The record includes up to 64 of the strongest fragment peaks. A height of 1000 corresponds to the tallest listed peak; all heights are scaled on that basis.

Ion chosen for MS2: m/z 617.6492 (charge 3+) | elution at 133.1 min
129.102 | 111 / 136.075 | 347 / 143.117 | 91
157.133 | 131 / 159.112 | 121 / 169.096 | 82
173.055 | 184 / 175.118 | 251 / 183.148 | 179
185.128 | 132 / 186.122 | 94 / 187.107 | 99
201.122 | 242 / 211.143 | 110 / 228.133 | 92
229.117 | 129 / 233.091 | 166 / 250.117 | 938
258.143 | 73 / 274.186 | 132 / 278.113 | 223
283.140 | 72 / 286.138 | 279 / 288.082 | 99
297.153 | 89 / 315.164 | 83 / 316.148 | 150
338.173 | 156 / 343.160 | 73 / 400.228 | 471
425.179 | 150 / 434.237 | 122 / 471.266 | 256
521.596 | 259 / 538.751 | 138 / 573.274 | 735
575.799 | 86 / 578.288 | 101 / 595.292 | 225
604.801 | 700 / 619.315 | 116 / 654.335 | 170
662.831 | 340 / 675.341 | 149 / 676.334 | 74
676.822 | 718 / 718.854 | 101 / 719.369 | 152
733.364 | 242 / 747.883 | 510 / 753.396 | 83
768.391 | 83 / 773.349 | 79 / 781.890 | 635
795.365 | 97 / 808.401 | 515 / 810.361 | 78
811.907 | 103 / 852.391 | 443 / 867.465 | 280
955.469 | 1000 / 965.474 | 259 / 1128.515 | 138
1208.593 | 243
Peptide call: GDLAGISSK[+57.0215]LGGSAYQNR (90%)
Mods: carbamidomethylation on K9; Chemical formula: C77H127N25O28; Calculated monoisotopic mass: 1849.9282 Da; Explained intensity: 27%; Observed mass: 1849.926 Da; Order not fixed by the main ion series: G1-D2, G12-Q16
Ions assigned: 136.075 (Y immonium), 173.055 (b2), 175.118 (y1), 228.133 (int LGG), 258.143 (a3), 286.138 (b3), 315.164 (int LGGS), 575.799 (y10++), 619.315 (y11++), 662.831 (y12++), 719.369 (y13++), 747.883 (y14++), 781.890 (b16++), 795.365 (y7), 852.391 (y8), 965.474 (y9)

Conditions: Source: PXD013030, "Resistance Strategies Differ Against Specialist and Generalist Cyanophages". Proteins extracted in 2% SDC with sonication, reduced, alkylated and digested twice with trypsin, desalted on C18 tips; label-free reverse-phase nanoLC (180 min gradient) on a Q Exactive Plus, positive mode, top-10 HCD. Recorded for this sample: organism: Synechococcus; treatment: cyanophage infection. Enzymatic digestion was performed using trypsin. The experiment used HCD for fragmentation.